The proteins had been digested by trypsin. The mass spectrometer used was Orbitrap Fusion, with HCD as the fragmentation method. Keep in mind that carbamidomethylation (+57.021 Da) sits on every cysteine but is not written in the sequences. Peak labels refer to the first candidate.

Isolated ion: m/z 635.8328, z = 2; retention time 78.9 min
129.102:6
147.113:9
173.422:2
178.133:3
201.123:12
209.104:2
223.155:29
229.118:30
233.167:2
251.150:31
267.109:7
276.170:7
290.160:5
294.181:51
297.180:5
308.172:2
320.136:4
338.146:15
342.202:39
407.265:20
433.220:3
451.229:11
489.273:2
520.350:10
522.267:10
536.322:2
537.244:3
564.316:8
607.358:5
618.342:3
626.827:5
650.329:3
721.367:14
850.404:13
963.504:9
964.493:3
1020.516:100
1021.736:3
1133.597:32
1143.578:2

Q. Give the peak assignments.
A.
* 537.244 = y5
* 650.329 = y6
* 721.367 = y7
* 850.404 = y8
* 1020.516 = y10
* 1133.597 = y11
* 251.150 = b2
* 308.172 = b3
* 290.160 = b3-H2O
* 223.155 = a2
* 626.827 = parent-H2O(2+)

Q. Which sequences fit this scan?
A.
  HLGLEALMSSGR (99%)

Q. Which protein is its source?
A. Sestrin-2 (SESN2, P58004), residues 64 to 75.

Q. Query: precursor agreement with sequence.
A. Compared with the calculated m/z (635.8323), the error amounts to +0.9 ppm.

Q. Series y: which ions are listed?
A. y5, y6, y7, y8, y10 and y11.

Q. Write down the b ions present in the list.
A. b2 and b3.